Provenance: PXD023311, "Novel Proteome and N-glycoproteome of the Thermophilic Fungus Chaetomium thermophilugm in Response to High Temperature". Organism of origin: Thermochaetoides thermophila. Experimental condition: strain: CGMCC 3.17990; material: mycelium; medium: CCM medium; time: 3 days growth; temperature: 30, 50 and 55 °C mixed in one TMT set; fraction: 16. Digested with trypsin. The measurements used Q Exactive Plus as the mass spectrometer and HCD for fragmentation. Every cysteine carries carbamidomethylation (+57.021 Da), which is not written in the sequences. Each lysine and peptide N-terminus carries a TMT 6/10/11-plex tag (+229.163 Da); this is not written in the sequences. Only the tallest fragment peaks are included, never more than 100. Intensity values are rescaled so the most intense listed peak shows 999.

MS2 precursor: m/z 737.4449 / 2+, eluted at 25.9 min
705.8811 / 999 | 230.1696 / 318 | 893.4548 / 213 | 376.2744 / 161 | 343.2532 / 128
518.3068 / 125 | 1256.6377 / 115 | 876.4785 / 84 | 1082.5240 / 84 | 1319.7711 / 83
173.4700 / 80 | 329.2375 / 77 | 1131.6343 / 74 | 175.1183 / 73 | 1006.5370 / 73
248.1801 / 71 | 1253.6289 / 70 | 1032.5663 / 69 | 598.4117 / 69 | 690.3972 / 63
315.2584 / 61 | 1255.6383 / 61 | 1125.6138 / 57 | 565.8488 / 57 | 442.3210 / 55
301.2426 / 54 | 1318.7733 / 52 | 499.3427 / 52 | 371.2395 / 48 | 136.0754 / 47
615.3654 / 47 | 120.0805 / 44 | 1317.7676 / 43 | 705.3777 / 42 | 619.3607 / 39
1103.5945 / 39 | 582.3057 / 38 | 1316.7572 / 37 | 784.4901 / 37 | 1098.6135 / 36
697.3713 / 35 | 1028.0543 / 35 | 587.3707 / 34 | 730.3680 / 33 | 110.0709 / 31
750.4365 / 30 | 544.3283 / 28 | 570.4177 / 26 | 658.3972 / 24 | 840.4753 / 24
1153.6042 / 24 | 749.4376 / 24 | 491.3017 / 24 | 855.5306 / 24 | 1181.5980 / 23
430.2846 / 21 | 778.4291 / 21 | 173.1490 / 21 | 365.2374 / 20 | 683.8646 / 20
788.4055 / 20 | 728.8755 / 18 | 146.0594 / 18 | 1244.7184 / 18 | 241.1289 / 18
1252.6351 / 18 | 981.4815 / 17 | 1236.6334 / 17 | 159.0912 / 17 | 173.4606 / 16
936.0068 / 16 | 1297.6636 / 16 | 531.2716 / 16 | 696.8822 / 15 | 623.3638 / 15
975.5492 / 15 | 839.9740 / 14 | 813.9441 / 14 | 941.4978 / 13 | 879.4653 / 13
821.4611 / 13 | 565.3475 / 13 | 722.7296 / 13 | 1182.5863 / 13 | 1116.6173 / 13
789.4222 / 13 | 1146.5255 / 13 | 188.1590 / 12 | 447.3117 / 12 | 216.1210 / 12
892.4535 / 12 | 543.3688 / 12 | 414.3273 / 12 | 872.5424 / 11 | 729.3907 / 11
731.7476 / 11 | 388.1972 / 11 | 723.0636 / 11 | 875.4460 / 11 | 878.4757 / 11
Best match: IVGVWAQDK
Assignment confidence: 0.99
Lower-ranked matches: -
PTMs: only the fixed ones
Chemical formula: C63[13C]8H114N14[15N]2O17
Calculated mass: 1472.8757 Da
Taxon: Chaetomium thermophilum
Observed mass: 1472.875 Da
Order not shown by the fragments: none
Marked peaks: tag ion = 230.1696, y1+ = 376.2744, b1+ = 343.2532, y5+ = 876.4785, y8+ = 1131.6343, y7+ = 1032.5663, b4+ = 598.4117, y4+ = 690.3972, a1+ = 315.2584, b2+ = 442.3210, b3+ = 499.3427, y3+ = 619.3607, b5+ = 784.4901, b8+ = 1098.6135, a4+ = 570.4177, y2+ = 491.3017, b6+ = 855.5306, Imm-W = 159.0912, y6+ = 975.5492, a2+ = 414.3273
Apparently also in the isolation window: VTNAYDLFM(+15.99)R [z=2] - y1+ = 175.1183, b2+ = 430.2846, b3+ = 544.3283, y4+ = 582.3057, b4+ = 615.3654, b5+ = 778.4291, b6+ = 893.4548, b7+ = 1006.5370, y9+ = 1146.5255, b8+ = 1153.6042